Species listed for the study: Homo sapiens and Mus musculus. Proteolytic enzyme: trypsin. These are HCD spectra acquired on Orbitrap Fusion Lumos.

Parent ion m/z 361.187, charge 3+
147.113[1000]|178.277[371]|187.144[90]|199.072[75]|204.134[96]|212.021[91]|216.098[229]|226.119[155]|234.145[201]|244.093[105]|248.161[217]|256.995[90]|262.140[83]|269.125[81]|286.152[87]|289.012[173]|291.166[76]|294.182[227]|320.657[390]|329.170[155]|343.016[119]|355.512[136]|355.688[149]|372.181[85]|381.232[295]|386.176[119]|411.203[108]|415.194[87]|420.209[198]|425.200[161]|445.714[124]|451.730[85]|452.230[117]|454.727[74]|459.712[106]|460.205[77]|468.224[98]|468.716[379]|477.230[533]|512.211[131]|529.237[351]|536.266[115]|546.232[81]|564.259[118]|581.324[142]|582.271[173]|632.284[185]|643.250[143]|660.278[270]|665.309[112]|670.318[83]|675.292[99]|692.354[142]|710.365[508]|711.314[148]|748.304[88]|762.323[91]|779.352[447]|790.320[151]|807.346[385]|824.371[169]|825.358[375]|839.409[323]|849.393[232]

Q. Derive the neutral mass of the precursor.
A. That works out to 1080.539 Da: (m/z − 1.00728) × 3.

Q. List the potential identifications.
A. KNEERMFK
Estimated probability: 99%

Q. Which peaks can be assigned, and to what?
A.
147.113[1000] [y1]|178.277[371] [n/a]|187.144[90] [n/a]|199.072[75] [n/a]|204.134[96] [n/a]|212.021[91] [n/a]|216.098[229] [internal NE-CO]|226.119[155] [b2-NH3]|234.145[201] [n/a]|244.093[105] [internal NE]|248.161[217] [n/a]|256.995[90] [n/a]|262.140[83] [n/a]|269.125[81] [n/a]|286.152[87] [internal ER]|289.012[173] [n/a]|291.166[76] [y4++]|294.182[227] [y2]|320.657[390] [b5-NH3++]|329.170[155] [b5++]|343.016[119] [n/a]|355.512[136] [precursor-NH3+++]|355.688[149] [y5++]|372.181[85] [n/a]|381.232[295] [n/a]|386.176[119] [b6-NH3++]|411.203[108] [y6-H2O++]|415.194[87] [internal EER]|420.209[198] [y6++]|425.200[161] [n/a]|445.714[124] [n/a]|451.730[85] [n/a]|452.230[117] [n/a]|454.727[74] [n/a]|459.712[106] [b7-NH3++]|460.205[77] [n/a]|468.224[98] [b7++]|468.716[379] [y7-NH3++]|477.230[533] [y7++]|512.211[131] [n/a]|529.237[351] [internal NEER]|536.266[115] [n/a]|546.232[81] [internal EERM]|564.259[118] [internal ERMF]|581.324[142] [y4]|582.271[173] [n/a]|632.284[185] [n/a]|643.250[143] [n/a]|660.278[270] [n/a]|665.309[112] [n/a]|670.318[83] [n/a]|675.292[99] [n/a]|692.354[142] [y5-H2O]|710.365[508] [y5]|711.314[148] [n/a]|748.304[88] [n/a]|762.323[91] [n/a]|779.352[447] [n/a]|790.320[151] [n/a]|807.346[385] [n/a]|824.371[169] [n/a]|825.358[375] [n/a]|839.409[323] [y6]|849.393[232] [n/a]

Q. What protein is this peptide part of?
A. Centrosomal protein of 162 kDa (CEP162, Q5TB80, Homo sapiens), residues 740 to 747 (other genes whose proteins hold it: 1).